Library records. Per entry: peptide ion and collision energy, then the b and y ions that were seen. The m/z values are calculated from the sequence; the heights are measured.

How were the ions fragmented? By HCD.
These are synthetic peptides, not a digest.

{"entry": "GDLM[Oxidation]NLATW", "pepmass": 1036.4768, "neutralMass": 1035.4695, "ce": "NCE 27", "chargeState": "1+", "data": [[205.097, 4, "y1"], [286.140, 15, "b3"], [306.145, 12, "y2"], [377.182, 3, "y3"], [433.175, 28, "b4"], [490.266, 2, "y4"], [547.218, 37, "b5"], [604.309, 8, "y5"], [660.302, 100, "b6"], [731.339, 68, "b7"], [751.344, 17, "y6"], [832.387, 39, "b8"], [864.428, 2, "y7"]]}

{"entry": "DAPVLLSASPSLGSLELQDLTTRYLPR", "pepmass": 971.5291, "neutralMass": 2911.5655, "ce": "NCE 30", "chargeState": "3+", "data": [[175.119, 2, "y1"], [187.071, 2, "b2"], [272.172, 3, "y2"], [284.124, 23, "b3"], [383.193, 28, "b4"], [385.256, 1, "y3"], [496.277, 23, "b5"], [548.319, 1, "y4"], [609.361, 8, "b6"], [688.388, 4, "y11 2+"], [696.393, 3, "b7"], [752.910, 1, "y12 2+"], [767.430, 1, "b8"], [809.452, 1, "y13 2+"], [852.968, 2, "y14 2+"], [854.462, 1, "b9"], [881.478, 5, "y15 2+"], [906.516, 1, "y7"], [938.020, 2, "y16 2+"], [981.536, 3, "y17 2+"], [1019.600, 9, "y8"], [1030.063, 54, "y18 2+"], [1073.579, 50, "y19 2+"], [1109.097, 41, "y20 2+"], [1152.613, 100, "y21 2+"], [1209.155, 60, "y22 2+"], [1265.697, 25, "y23 2+"], [1315.232, 5, "y24 2+"], [1363.758, 1, "y25 2+"], [1375.769, 1, "y11"]]}

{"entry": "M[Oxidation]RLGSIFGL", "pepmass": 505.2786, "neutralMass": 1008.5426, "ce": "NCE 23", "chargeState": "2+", "data": [[132.102, 19, "y1"], [189.123, 77, "y2"], [304.144, 2, "b2"], [336.192, 43, "y3"], [337.686, 4, "b6 2+"], [411.221, 14, "b7 2+"], [417.228, 4, "b3"], [439.731, 23, "b8 2+"], [449.276, 2, "y4"], [474.249, 3, "b4"], [536.308, 1, "y5"], [561.281, 7, "b5"], [593.329, 1, "y6"], [674.365, 100, "b6"], [706.413, 2, "y7"], [821.434, 95, "b7"], [878.455, 40, "b8"]]}

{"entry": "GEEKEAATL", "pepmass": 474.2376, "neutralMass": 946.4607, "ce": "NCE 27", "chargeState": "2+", "data": [[132.102, 94, "y1"], [187.071, 38, "b2"], [233.150, 81, "y2"], [304.187, 3, "y3"], [316.114, 5, "b3"], [322.648, 2, "b6 2+"], [358.167, 2, "b7 2+"], [408.690, 12, "b8 2+"], [444.209, 6, "b4"], [504.266, 1, "y5"], [573.251, 13, "b5"], [632.361, 11, "y6"], [644.289, 30, "b6"], [715.326, 100, "b7"], [761.404, 35, "y7"], [816.373, 61, "b8"]]}